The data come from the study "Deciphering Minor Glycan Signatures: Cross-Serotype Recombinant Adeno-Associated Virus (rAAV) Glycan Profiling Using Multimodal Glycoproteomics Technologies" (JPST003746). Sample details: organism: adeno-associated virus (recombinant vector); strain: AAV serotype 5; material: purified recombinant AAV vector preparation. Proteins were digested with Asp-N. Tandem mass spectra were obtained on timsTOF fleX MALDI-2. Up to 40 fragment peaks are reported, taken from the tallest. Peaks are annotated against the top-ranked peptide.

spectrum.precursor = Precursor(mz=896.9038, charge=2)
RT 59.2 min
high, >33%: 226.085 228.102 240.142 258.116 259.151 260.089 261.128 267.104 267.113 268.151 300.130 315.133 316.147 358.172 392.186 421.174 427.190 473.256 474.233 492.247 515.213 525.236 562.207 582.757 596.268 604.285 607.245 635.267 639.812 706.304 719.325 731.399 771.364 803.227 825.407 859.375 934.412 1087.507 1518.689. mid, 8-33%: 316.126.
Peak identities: 226.085 = b3-H2O; 267.104 = y2; 315.133 = b4; 392.186 = internal-EYV; 421.174 = internal-GAEY; 515.213 = y4; 596.268 = y5-H2O; 607.245 = b6; 706.304 = b7; 859.375 = y8; 934.412 = b9; 1087.507 = y10
Sequences that fit:
1. DAGAEYVVESTGVFTTM(ox), 75%